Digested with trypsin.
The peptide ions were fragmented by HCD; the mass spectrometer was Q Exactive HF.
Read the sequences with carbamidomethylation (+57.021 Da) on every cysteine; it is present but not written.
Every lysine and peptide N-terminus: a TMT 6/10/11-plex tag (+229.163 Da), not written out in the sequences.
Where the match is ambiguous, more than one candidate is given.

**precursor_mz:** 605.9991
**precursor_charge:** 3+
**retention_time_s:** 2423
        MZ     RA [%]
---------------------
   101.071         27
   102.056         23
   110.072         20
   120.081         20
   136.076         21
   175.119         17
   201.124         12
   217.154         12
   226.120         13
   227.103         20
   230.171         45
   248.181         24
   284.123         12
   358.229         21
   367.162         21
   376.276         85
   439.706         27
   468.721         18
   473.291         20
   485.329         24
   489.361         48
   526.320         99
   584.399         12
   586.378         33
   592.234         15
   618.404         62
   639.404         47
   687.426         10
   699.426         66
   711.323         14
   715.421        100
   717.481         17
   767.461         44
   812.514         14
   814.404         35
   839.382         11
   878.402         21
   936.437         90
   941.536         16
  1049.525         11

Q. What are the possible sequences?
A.
* GAPALQLPQQCTFR (99%)

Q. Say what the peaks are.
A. immonium Q at 101.07, immonium F at 120.08, y1 at 175.12, intact tag at 230.17, b2 at 358.23, y7++ at 468.72, b4 at 526.32, b5 at 639.40, y5 at 711.32, b6 at 767.46, y6 at 839.38, y7 at 936.44, y8 at 1049.53
Likely also present: GSVLEPEGTVEIK (3+), giving y1 at 376.28, b3 at 473.29, y2 at 489.36, b4 at 586.38, y3 at 618.40, b5 at 715.42